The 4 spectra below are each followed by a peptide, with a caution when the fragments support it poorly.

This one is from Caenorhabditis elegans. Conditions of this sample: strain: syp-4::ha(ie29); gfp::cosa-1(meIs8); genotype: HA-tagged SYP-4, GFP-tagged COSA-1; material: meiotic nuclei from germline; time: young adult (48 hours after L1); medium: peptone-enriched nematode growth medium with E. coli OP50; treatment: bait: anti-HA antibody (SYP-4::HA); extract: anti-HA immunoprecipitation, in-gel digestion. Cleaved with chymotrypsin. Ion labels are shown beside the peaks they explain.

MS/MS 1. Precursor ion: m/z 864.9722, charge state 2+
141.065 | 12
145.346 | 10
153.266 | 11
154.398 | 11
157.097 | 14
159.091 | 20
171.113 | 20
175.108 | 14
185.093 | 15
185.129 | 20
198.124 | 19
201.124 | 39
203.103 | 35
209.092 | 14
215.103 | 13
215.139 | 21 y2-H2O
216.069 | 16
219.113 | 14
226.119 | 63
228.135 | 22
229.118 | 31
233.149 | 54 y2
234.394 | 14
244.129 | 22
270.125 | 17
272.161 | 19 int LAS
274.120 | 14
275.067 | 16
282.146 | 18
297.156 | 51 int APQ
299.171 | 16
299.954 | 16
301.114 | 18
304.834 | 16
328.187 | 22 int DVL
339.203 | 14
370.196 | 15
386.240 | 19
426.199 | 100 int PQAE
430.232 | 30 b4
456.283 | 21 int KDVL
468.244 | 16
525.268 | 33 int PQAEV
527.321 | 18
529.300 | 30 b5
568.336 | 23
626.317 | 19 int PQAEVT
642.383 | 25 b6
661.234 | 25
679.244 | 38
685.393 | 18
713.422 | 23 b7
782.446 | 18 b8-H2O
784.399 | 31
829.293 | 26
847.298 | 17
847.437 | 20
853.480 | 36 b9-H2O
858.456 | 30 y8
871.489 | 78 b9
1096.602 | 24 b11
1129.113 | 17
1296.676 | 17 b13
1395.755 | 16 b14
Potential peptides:
1. SVKDVLASAPQAEVTTL (high)

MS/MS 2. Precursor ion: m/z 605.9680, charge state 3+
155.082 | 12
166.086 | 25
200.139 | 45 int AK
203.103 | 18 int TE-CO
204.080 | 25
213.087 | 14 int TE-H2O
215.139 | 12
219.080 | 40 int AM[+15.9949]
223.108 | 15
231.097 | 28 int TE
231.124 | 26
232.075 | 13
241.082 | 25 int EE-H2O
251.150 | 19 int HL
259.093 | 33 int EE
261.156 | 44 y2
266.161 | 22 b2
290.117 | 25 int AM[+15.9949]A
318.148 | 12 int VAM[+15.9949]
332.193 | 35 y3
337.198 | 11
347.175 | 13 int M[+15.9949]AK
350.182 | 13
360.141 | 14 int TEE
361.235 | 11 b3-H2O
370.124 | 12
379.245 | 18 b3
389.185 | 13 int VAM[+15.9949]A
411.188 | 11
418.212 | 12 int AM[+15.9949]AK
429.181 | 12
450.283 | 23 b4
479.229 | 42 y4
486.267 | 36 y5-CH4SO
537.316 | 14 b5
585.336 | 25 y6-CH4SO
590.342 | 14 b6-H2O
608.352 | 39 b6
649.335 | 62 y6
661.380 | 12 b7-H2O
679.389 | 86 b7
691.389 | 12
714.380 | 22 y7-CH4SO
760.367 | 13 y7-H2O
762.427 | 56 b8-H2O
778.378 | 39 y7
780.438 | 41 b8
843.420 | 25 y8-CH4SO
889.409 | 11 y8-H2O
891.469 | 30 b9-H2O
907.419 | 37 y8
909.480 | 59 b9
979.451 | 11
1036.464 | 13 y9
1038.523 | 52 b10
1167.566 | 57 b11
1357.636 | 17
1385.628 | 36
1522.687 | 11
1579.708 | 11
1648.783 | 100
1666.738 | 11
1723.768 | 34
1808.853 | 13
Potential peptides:
1. KHLASAATEEEVAM[+15.9949]AKN (fairly high)

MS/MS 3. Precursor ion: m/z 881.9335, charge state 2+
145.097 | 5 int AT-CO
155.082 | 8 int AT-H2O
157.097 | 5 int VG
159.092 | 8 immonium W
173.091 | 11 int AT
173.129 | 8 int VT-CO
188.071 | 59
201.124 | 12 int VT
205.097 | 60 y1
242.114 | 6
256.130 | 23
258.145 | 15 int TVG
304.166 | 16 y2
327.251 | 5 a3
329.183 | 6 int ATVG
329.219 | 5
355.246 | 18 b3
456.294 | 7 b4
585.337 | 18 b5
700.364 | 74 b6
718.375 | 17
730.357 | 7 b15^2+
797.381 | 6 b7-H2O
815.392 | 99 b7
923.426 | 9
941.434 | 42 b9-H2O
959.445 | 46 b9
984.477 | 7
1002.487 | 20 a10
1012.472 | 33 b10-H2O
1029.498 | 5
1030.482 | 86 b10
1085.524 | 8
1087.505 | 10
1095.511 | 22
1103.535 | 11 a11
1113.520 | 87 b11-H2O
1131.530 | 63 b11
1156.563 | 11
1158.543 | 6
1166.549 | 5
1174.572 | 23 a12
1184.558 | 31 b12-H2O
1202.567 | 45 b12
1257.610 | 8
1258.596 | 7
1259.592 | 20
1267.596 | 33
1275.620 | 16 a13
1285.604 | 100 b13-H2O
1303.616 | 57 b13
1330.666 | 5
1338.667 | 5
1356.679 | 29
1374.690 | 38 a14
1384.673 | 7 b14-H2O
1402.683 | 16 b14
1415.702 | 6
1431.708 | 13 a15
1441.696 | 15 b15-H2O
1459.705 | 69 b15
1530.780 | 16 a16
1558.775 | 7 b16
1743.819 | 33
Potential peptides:
1. RVVTEDN[+0.9840]GSATATVGVW (high)

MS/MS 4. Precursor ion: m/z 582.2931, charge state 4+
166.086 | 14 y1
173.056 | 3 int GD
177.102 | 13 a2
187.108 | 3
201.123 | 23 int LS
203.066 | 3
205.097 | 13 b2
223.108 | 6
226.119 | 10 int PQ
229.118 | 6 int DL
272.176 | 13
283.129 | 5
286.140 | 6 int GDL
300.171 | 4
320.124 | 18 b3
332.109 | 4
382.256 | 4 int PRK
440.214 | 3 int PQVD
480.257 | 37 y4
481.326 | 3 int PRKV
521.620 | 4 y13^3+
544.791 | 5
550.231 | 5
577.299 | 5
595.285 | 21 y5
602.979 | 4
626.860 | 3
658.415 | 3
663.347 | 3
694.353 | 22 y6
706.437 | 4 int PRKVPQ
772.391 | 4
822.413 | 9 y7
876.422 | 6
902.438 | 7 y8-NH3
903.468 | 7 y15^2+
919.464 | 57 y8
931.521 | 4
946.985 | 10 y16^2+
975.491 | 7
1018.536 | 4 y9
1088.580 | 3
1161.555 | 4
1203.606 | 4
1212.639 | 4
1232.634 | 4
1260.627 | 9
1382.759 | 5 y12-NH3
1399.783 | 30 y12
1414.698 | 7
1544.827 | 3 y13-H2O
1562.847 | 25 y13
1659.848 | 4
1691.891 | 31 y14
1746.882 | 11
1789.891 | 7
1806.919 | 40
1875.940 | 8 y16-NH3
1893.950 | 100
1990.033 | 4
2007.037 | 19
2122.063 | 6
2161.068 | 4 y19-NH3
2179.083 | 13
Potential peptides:
1. FGDLSNEYPRKVPQVDGTRF isolated at M+1 (low)
2. FGDLSN[+0.9840]EYPRKVPQVDGTRF (very low)
A deamidated peptide is hard to tell from a heavier isotope of the unmodified one.